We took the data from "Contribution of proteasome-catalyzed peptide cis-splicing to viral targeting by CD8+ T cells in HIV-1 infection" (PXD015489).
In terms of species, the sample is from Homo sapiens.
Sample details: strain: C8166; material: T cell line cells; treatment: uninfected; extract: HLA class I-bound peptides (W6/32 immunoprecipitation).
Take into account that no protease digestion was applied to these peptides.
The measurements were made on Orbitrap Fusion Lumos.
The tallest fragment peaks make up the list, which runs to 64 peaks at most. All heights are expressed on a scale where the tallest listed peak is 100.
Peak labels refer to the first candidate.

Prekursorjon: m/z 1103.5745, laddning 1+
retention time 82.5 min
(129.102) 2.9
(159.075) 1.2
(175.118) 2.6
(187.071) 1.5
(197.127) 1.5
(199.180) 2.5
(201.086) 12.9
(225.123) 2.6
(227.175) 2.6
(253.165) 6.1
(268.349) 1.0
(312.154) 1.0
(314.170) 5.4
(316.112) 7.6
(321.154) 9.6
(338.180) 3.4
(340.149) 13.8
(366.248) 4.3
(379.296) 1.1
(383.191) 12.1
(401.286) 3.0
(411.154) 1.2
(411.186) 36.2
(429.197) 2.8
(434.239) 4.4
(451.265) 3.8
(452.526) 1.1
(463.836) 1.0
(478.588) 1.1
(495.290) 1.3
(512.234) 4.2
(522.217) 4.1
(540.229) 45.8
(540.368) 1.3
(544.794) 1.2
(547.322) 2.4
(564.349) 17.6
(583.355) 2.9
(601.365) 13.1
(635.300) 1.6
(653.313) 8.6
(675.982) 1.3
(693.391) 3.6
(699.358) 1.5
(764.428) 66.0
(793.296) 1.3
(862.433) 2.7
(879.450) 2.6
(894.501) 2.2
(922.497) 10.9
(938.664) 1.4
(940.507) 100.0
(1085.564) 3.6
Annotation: internal-DA-CO at 159.08, internal-DA at 187.07, a2 at 197.13, internal-LL-CO at 199.18, internal-AE at 201.09, b2 at 225.12, internal-LL at 227.18, a3 at 312.15, internal-AEL at 314.17, internal-DAE at 316.11, y2 at 338.18, b3 at 340.15, a4 at 383.19, b4 at 411.19, internal-LDAE at 429.20, y3 at 451.27, a5 at 512.23, b5-H2O at 522.22, b5 at 540.23, y4-NH3 at 547.32, y4 at 564.35, b6-H2O at 635.30, b6 at 653.31, y5 at 693.39, y6 at 764.43, y7-NH3 at 862.43, y7 at 879.45, a8 at 894.50, b8 at 922.50, p-H2O at 1085.56
Ranked matches:
1. [Gln->pyro-Glu]-QLDAELLRY [secure]
Modifications: cyclisation to pyroglutamate on the N-terminus
Chemical formula: C50H78N12O16
Monoisotopic mass: 1102.5659 Da
Error: +1.2 ppm
Bond coverage: 7 of 8
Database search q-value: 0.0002
Taxon: Homo sapiens
Order taken from the database: Q1-L2